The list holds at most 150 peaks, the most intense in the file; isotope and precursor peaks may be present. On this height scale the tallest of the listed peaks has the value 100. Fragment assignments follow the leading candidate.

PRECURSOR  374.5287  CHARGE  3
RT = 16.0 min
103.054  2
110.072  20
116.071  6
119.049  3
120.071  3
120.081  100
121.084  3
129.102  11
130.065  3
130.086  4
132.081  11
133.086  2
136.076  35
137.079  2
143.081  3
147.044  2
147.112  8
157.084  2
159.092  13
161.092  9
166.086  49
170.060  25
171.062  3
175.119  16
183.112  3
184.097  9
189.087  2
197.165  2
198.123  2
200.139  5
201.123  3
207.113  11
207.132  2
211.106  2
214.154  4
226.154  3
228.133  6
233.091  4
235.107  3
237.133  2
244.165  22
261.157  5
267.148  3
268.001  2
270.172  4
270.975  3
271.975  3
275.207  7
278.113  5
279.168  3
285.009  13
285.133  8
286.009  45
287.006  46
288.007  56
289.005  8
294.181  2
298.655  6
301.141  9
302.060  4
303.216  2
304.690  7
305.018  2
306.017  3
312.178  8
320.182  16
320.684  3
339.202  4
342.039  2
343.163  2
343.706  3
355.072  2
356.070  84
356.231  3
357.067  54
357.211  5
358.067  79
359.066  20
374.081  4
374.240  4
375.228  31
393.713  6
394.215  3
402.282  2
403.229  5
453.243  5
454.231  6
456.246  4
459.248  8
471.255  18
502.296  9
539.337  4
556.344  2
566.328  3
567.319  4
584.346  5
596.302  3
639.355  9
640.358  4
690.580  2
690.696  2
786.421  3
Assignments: 175.119: y(1), 403.229: y(2), 502.296: y(3), 639.355: y(4), 320.182: y(4)^2, 786.421: y(5), 393.713: y(5)^2, 189.087: b(2), 161.092: a(2), 110.072: immonium H, 120.081: immonium F, 121.084: immonium F 13C, 320.684: y(4)^2 13C, 394.215: y(5)^2 13C, 640.358: y(4) 13C
Putative peptide: TSFFHVK[Succinyl]R, 99%
Mods: succinylation on K7
Error: -2.0 ppm
Cleavages seen: 6 of 7
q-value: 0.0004
Protein: AP-2 complex subunit mu (Ap2m1, P84091)
Organism: Mus musculus
Precursor neutral mass: 1120.564 Da

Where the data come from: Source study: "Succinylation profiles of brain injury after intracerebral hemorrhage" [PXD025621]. Derived from Mus musculus. Recorded for this sample: strain: C57BL/6; material: brain tissue; treatment: sham (saline injection); time: 3 days after surgery; extract: succinyllysine-enriched peptides. Protease for the digest: trypsin. Spectra were acquired by HCD fragmentation; the instrument was Q Exactive HF.